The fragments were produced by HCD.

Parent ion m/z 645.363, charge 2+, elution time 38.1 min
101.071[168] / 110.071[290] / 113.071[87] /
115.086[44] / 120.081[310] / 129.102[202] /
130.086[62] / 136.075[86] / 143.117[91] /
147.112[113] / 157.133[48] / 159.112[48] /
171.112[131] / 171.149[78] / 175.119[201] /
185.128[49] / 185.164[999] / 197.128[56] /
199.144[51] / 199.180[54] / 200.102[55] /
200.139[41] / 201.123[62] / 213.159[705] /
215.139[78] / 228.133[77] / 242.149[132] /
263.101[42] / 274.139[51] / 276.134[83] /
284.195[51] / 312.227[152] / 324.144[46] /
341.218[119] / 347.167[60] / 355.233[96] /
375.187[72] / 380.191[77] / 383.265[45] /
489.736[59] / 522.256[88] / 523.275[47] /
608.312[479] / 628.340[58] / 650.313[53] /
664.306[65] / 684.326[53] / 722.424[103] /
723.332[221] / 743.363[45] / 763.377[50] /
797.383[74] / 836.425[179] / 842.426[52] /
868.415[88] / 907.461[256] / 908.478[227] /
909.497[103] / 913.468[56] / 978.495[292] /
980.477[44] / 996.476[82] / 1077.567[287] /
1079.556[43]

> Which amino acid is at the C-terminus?
R = arginine.

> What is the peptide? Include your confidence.
VIVAALDGTFQR - firm

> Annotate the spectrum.
175.12 -> y1 +R | 608.31 -> y5 | 723.33 -> y6 +D | 836.43 -> y7 +L | 907.46 -> y8 +A | 978.50 -> y9 +A | 1077.57 -> y10 +V | 213.16 -> b2 +VI | 312.23 -> b3 +V | 383.27 -> b4 +A | 185.16 -> a2 | 143.12 -> int VA-28 | 157.13 -> int AL-28 | 171.11 -> int VA | 185.13 -> int AL | 242.15 -> int VAA | 276.13 -> int FQ | 284.20 -> int IVA | 355.23 -> int IVAA | 101.07 -> Q immonium | 120.08 -> F immonium